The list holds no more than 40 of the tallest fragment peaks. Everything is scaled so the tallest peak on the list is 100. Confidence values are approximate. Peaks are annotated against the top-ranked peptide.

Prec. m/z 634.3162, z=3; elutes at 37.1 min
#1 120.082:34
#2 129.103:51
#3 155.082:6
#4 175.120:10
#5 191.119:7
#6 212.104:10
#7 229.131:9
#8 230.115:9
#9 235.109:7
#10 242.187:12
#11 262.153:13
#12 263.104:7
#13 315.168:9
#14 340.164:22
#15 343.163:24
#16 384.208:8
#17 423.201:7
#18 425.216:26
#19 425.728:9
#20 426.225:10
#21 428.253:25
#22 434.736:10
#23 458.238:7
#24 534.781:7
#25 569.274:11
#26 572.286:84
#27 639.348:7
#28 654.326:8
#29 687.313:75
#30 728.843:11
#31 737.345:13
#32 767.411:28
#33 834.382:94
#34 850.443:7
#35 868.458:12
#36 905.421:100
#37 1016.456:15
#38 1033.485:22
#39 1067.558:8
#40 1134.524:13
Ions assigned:
m/z 120.082: F immonium
m/z 155.082: internal-PG
m/z 175.120: y1
m/z 212.104: internal-PGG
m/z 230.115: internal-QT
m/z 235.109: internal-FD-28
m/z 242.187: b2
m/z 262.153: y2
m/z 263.104: internal-FD
m/z 315.168: internal-KGE
m/z 340.164: internal-PGGQ
m/z 384.208: b8(2+)
m/z 425.216: y3
m/z 425.728: b9-18(2+)
m/z 426.225: b9-17(2+)
m/z 428.253: b4
m/z 434.736: b9(2+)
m/z 569.274: internal-PGGQTQ
m/z 572.286: y4
m/z 639.348: b7
m/z 687.313: y5
m/z 737.345: y13(2+)
m/z 767.411: b8
m/z 834.382: y6
m/z 850.443: b9-18
m/z 868.458: b9
m/z 905.421: y7
m/z 1016.456: y8-17
m/z 1033.485: y8
m/z 1067.558: b11
m/z 1134.524: y9
Candidates, best first: {"LKGEPGGQTQAFDFYSR": "99%"}
Monoisotopic mass: 1899.9115 Da; Source protein: Phenazine biosynthesis-like domain-containing protein (PBLD, P30039); Location: 200-216; Protein's organism: Homo sapiens; Neutral mass: 1899.927 Da; Stretches of unproven order: L1-K2, G3-E4, P5-G7

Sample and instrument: Source species: Homo sapiens. Peptide fragmentation: HCD.